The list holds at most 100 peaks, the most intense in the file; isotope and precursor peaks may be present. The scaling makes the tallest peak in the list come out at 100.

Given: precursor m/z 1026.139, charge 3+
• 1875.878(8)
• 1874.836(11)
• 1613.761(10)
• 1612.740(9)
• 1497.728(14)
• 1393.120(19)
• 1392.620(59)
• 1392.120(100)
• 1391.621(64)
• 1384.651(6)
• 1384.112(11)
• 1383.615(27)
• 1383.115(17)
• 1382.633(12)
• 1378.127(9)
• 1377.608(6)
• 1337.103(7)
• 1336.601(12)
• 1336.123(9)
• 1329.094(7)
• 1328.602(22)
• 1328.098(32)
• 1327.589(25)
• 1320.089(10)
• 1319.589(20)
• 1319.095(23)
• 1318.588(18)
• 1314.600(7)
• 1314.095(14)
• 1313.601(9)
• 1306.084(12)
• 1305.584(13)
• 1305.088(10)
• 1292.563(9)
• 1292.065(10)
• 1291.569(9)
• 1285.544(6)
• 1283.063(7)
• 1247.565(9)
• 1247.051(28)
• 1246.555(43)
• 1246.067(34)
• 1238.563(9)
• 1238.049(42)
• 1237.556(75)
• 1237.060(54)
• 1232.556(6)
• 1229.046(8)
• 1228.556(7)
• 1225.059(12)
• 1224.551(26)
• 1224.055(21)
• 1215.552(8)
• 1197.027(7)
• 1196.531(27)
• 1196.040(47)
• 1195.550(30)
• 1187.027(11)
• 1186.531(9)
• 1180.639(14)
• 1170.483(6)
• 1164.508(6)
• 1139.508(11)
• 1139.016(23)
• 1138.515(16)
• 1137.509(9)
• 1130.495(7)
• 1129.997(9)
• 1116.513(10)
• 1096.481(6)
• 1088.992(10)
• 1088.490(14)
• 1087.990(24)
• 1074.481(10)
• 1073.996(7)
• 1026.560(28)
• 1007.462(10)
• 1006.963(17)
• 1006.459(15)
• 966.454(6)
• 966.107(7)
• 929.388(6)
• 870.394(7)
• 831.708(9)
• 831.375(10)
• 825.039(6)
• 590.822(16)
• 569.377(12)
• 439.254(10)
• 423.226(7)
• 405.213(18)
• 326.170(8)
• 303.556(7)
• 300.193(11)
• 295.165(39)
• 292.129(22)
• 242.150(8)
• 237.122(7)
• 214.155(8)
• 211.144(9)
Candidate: TVVIRPQEQEMADDFDHYTNTYQIY 0.99
Modified residues: none
Chemical formula: C136H198N34O46S
Monoisotopic mass: 3075.3920 Da
Measured neutral mass: 3075.395 Da
Cleavage: one end was not made by the enzyme
Order not fixed by the main ion series: T1-V3, I4-R5, P6-E10, M11-D13, F15-D16, I24-Y25
Fragment ions:
| m/z | ion |
|---|---|
| 295.17 | y(2) |
| 423.23 | y(3) |
| 300.19 | b(3) |
| 569.38 | b(5) |
| 1180.64 | b(10) |
| 590.82 | b(10)(2+) |
| 1497.73 | b(13) |
| 1612.74 | b(14) |
| 1874.84 | b(16) |
| 1006.46 | b(17)(2+) |
| 1087.99 | b(18)(2+) |
| 1138.52 | b(19)(2+) |
| 1195.55 | b(20)(2+) |
| 1246.07 | b(21)(2+) |
| 1327.59 | b(22)(2+) |
| 1391.62 | b(23)(2+) |
| 405.21 | y(3)-H2O |
| 1130.00 | b(19)-NH3(2+) |
| 1186.53 | b(20)-H2O(2+) |
| 1237.06 | b(21)-H2O(2+) |
| 1318.59 | b(22)-H2O(2+) |
| 1382.63 | b(23)-H2O(2+) |
| 1383.12 | b(23)-NH3(2+) |
| 214.16 | int(QI-CO) |
| 242.15 | int(QI) |
| 292.13 | int(YQ) |
| 1006.96 | b(17)(2+) isotope |
| 1007.46 | b(17)(2+) 2nd isotope |
| 1088.49 | b(18)(2+) isotope |
| 1088.99 | b(18)(2+) 2nd isotope |
| 1130.50 | b(19)-NH3(2+) isotope |
| 1139.02 | b(19)(2+) isotope |
| 1139.51 | b(19)(2+) 2nd isotope |
| 1187.03 | b(20)-H2O(2+) isotope |
| 1237.56 | b(21)-H2O(2+) isotope |
| 1238.05 | b(21)-H2O(2+) 2nd isotope |
| 1319.10 | b(22)-H2O(2+) isotope |
| 1319.59 | b(22)-H2O(2+) 2nd isotope |
| 1320.09 | b(22)-H2O(2+) 3rd isotope |
| 1328.10 | b(22)(2+) isotope |
| 1328.60 | b(22)(2+) 2nd isotope |
| 1329.09 | b(22)(2+) 3rd isotope |
| 1383.62 | b(23)-NH3(2+) isotope |
| 1384.11 | b(23)-NH3(2+) 2nd isotope |
| 1392.12 | b(23)(2+) isotope |
| 1392.62 | b(23)(2+) 2nd isotope |
| 1393.12 | b(23)(2+) 3rd isotope |

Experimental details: The origin of the sample is Bos taurus. Recorded for this sample: strain: German Holstein; material: kidney cortex and medulla; medium: total mixed ration, 15% crude protein. Proteins were cut into peptides with trypsin. Note that the instrument was Q Exactive HF.